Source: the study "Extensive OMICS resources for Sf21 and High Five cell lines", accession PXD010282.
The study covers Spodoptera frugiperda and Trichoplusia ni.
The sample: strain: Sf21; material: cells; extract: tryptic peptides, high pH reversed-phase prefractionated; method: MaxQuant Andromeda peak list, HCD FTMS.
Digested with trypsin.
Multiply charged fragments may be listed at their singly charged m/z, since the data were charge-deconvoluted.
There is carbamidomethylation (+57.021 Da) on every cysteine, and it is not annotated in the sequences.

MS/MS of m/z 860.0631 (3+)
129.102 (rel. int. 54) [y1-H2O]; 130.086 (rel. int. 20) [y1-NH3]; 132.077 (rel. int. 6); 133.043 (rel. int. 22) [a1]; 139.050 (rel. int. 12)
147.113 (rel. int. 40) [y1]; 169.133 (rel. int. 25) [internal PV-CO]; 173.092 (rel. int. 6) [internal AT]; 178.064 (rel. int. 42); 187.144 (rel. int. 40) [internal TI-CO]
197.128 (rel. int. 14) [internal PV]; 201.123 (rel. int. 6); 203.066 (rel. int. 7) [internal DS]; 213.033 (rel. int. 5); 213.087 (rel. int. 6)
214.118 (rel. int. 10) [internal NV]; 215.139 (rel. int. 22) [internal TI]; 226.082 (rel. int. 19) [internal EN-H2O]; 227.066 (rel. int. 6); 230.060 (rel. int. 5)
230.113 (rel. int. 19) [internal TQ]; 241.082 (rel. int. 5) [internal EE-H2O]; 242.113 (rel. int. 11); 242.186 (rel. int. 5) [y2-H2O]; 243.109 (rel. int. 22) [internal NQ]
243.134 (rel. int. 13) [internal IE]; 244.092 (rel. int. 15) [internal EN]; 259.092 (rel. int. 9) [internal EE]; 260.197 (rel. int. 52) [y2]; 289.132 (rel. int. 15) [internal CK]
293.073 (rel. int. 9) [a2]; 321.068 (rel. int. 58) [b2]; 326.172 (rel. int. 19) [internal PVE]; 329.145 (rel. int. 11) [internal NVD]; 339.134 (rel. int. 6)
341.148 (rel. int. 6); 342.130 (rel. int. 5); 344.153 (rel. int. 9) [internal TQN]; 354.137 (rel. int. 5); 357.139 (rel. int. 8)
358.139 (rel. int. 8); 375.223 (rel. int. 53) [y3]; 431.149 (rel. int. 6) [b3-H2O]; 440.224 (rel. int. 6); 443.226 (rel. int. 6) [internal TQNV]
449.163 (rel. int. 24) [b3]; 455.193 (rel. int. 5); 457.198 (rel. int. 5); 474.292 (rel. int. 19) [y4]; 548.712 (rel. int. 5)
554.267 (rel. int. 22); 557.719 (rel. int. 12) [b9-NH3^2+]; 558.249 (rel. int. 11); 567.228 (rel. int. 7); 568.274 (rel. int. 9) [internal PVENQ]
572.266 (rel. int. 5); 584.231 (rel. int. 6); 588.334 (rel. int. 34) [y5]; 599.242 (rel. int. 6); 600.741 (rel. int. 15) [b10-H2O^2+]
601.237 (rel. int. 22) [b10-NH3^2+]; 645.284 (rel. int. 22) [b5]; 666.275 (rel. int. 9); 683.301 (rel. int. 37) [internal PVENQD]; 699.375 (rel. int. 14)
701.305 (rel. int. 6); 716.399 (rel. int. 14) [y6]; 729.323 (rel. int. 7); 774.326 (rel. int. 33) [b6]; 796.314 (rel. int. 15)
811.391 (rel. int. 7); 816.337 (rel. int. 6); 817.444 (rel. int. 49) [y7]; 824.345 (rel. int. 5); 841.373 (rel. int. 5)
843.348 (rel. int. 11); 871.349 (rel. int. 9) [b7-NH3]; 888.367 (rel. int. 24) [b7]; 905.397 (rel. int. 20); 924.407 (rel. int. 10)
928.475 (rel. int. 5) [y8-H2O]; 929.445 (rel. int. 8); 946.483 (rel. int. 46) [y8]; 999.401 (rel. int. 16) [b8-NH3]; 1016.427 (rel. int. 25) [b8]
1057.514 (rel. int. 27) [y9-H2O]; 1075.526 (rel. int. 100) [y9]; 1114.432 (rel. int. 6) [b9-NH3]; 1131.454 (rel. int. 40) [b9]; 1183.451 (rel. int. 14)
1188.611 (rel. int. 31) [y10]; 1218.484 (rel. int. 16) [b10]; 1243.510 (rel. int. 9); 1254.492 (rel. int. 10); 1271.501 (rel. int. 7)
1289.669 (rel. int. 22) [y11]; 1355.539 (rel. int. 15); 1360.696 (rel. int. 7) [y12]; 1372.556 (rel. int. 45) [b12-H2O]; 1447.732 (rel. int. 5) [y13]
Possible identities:
1. CCKPVENQDSATIEETQNVDLK - 99%
PTMs: only the fixed ones
Elemental formula: C104H172N30O42S2
Monoisotopic mass: 2577.1687 Da
Precursor mass error: -0.5 ppm
Explained intensity: 77%
Backbone bonds with an ion: 19 of 21
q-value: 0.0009
Measured neutral mass: 2577.167 Da